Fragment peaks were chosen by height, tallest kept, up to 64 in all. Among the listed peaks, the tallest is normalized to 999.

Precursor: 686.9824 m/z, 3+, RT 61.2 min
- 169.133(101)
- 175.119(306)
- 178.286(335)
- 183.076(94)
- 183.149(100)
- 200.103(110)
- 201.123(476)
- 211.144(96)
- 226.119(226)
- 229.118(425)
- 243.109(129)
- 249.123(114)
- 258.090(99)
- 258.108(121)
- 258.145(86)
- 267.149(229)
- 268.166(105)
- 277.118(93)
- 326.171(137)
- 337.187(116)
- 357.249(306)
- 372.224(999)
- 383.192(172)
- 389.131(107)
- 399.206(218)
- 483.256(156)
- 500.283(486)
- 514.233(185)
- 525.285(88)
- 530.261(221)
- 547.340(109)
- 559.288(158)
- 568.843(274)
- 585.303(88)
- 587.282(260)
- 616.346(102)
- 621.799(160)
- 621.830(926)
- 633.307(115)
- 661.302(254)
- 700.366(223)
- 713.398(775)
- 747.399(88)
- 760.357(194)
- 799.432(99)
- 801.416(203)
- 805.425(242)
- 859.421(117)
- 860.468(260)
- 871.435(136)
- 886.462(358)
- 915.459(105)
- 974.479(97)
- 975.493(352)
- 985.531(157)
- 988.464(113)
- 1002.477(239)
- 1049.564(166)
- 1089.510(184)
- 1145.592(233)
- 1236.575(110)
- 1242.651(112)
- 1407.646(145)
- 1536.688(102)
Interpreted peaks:
201.123 a2
229.118 b2
859.421 y6
988.464 y7
1089.510 y8
1236.575 y9
1407.646 y11
1536.688 y12
Suggested sequence: VEFFEGNFTEYEEYKK
Confidence in the match: 90%
Mods: none
Chemical formula: C97H131N19O31
Monoisotopic mass: 2057.9258 Da
Explained intensity: 12%
Bonds covered: 7 of 15
Species: Escherichia coli

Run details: The origin of the sample is Escherichia coli. Experimental condition: run type: fraction series; strain: K12; material: affinity pull-down eluate from cell lysate; genotype: SPA-tagged nusG; treatment: anti-FLAG pull-down, bait NusG; extract: sulfo-SDA crosslinked tryptic peptides, peptide size exclusion fraction; fraction: SEC fraction 10. Digest: trypsin. The data come from Orbitrap Fusion Lumos.